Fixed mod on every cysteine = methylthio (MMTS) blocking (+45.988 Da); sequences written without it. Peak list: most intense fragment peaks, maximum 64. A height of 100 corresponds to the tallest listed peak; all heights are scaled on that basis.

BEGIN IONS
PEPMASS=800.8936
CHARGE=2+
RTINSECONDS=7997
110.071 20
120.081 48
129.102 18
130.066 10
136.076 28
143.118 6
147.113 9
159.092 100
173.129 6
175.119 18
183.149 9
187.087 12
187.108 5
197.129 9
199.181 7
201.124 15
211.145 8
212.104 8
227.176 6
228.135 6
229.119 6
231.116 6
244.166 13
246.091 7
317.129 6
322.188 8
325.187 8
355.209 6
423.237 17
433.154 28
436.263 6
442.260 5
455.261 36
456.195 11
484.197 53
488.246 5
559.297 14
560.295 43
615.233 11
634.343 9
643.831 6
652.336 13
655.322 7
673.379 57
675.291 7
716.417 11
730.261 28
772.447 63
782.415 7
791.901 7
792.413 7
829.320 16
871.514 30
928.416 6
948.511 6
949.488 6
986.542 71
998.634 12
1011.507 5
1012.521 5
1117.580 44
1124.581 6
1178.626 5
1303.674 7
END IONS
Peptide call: (-17.03)-QWWMDVVLHTFR
Match confidence: 99%
Monoisotopic mass: 1599.7657 Da
Precursor error: +4.4 ppm
Intensity explained: 64%
Bonds covered: 10 of 11
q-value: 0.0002
Protein: Haloacid dehalogenase-like hydrolase domain-containing protein 3 (Hdhd3, A6J7V3)
Location: 73-84
Species: Rattus norvegicus
Peak labels: y1 (175.119) | y2 (322.188) | y3 (423.237) | y4 (560.295) | y5 (673.379) | y6 (772.447) | y7 (871.514) | y7^2 (436.263) | y8 (986.542) | y9 (1117.580) | y9^2 (559.297) | y10 (1303.674) | y10^2 (652.336) | b3 (484.197) | b4 (615.233) | b5 (730.261) | b7 (928.416) | y10-NH3^2 (643.831) | internal WMD (433.154) | Imm-H (110.071) | Imm-F (120.081) | Imm-W (159.092)

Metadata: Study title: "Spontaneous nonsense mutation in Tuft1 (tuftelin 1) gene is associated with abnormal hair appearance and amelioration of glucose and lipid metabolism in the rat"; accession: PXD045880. Taxonomy: Rattus norvegicus. The sample: strain: BXH6 recombinant inbred; material: liver; genotype: wild type. The digest was prepared with trypsin. Instrument and fragmentation method: Orbitrap Exploris 480, HCD.